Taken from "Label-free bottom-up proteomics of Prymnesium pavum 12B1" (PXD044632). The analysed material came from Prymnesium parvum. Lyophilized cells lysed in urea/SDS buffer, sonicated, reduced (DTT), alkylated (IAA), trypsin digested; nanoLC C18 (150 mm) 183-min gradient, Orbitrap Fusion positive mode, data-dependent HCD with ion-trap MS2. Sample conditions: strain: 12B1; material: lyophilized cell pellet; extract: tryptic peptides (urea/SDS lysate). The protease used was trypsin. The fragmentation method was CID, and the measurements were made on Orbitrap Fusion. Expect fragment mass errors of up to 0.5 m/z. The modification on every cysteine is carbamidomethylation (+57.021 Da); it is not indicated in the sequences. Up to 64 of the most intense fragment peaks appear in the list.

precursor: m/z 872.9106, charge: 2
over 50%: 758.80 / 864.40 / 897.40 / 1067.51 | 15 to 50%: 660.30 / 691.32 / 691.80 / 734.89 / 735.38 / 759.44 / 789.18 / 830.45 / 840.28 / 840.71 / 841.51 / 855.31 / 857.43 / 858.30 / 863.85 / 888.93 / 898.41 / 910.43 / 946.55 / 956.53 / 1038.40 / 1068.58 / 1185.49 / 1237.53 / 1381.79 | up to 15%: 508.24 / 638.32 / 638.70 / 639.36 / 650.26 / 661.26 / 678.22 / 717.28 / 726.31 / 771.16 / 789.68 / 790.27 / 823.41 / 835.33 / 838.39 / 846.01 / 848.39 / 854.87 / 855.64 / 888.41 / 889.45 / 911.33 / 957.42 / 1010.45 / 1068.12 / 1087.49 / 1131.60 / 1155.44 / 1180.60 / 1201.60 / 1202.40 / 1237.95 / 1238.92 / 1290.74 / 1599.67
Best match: GETGYGIGLGSDNFVMK, probability 0.90
PTMs: none; Monoisotopic mass: 1743.8138 Da; Error: -4.1 ppm; Intensity explained: 38%; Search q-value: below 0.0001; Measured neutral mass: 1743.807 Da; Residues whose order the peaks leave open: G1-Y5, S11-D12, N13-K17
Annotated peaks: {"y10": 1067.51, "y8": 897.40, "prec-H2O++": 863.85, "b7-H2O": 660.30, "y7": 840.28, "b8": 735.38, "b9-H2O": 830.45, "y12": 1237.53, "y8 M+1": 898.41, "y7-NH3": 823.41, "y11": 1180.60, "b5": 508.24, "b9": 848.39, "b7-H2O M+1": 661.26, "y9": 1010.45, "b7": 678.22, "b8-H2O": 717.28, "a7": 650.26, "y5": 638.32}